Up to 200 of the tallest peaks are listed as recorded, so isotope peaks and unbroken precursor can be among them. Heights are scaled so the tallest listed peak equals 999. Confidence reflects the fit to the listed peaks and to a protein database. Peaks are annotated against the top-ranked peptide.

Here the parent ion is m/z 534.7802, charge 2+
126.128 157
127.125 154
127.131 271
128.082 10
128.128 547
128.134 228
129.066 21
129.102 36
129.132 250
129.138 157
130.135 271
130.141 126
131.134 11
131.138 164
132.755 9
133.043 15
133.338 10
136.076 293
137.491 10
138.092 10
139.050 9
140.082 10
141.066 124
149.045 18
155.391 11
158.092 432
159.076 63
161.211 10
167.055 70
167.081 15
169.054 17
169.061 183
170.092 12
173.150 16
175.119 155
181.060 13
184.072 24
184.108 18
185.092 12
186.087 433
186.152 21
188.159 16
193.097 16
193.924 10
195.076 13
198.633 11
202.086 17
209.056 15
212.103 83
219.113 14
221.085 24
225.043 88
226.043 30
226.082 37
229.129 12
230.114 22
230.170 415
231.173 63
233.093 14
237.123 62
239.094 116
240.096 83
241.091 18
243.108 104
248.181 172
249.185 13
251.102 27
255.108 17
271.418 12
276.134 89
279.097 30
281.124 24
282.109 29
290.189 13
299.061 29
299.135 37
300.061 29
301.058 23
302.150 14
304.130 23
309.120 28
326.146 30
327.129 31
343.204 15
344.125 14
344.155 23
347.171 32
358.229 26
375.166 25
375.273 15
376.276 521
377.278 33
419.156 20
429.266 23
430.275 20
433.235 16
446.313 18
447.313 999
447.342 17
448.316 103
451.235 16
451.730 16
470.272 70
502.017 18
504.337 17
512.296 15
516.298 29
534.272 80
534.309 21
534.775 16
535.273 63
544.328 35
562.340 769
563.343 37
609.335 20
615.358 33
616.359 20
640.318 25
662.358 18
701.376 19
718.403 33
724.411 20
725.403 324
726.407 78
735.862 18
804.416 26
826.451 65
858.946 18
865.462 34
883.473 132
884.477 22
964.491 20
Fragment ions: 376.276 -> y1 | 447.313 -> y2 | 562.340 -> y3 | 725.403 -> y4 | 826.451 -> y5 | 883.473 -> y6 | 186.087 -> b2 | 243.108 -> b3 | 344.155 -> b4 | 544.328 -> y3-H2O | 865.462 -> y6-H2O | 433.235 -> y6-H2O++ | 169.061 -> b2-NH3 | 226.082 -> b3-NH3 | 326.146 -> b4-H2O | 327.129 -> b4-NH3 | 158.092 -> a2 | 129.066 -> int. AG | 141.066 -> int. GT-H2O | 159.076 -> int. GT | 212.103 -> int. AGT-H2O | 230.114 -> int. AGT | 251.102 -> int. YD-CO | 279.097 -> int. YD | 136.076 -> imm. Y | 230.170 -> whole tag | 126.128 -> reporter | 127.125 -> reporter | 127.131 -> reporter | 128.128 -> reporter | 128.134 -> reporter | 129.132 -> reporter | 129.138 -> reporter | 130.135 -> reporter | 130.141 -> reporter | 131.134 -> reporter | 131.138 -> reporter | 231.173 -> whole tag isotope | 377.278 -> y1 isotope | 448.316 -> y2 isotope | 563.343 -> y3 isotope | 726.407 -> y4 isotope | 884.477 -> y6 isotope
Peptide: NAGTYDAK(tmt)
Est. probability: 99%
Modifications: a TMT 6/10/11-plex tag on K8; Intensity explained: 76%; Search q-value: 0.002; Source protein: Tubulin polymerization-promoting protein family member 3 (TPPP3, Q9BW30); Protein positions: 166-173; Organism: Homo sapiens

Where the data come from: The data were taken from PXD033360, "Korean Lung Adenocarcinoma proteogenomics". The biological source of the sample is Homo sapiens. The sample: material: lung tissue; clinical group: never-smoker lung adenocarcinoma without EGFR or ALK alteration; extract: tryptic peptides, high-pH reversed-phase fraction, global proteome; fraction: 7. Peptides were generated by digestion with trypsin. Acquisition details: instrument Q Exactive, fragmentation HCD.